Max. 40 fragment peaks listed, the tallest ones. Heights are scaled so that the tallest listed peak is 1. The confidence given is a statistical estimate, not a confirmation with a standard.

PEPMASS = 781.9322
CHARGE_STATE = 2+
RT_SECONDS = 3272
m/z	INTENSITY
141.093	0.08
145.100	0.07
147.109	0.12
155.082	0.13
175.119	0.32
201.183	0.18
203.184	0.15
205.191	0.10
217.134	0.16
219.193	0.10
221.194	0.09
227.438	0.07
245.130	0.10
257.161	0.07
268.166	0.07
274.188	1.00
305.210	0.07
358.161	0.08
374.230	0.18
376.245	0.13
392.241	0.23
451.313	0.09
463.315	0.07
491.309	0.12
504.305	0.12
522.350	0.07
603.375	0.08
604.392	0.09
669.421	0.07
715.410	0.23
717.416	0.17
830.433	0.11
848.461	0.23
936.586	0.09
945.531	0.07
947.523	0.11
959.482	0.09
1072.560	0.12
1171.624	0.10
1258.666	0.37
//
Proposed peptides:
* [+304.2054]-SVIEDVINDVR (confidence 99%)
Mods: an iTRAQ 8-plex tag on the N-terminus | Monoisotopic mass: 1561.8618 Da | Mass error: -7.7 ppm | Intensity explained: 52% | Bond coverage: 8 of 10 | Observed mass: 1561.850 Da | Order not fixed by the main ion series: I7-D9
Labelled peaks: y1 175.119; y2-NH3 257.161; y2 274.188; tag ion 305.210; internal-IED 358.161; b1 392.241; a2 463.315; b2 491.309; b3 604.392; y6 715.410; y7 830.433; b5 848.461; b6 947.523; y8 959.482; y9 1072.560; y10 1171.624

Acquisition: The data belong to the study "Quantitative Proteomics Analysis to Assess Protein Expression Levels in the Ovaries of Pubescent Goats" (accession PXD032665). The sample was taken from Capra hircus. The sample: strain: Anhui white goat; material: ovary; itraq mix: prepubertal and pubertal ovaries. Peptides were produced with trypsin as the protease. Tandem mass spectra were obtained on Q Exactive HF.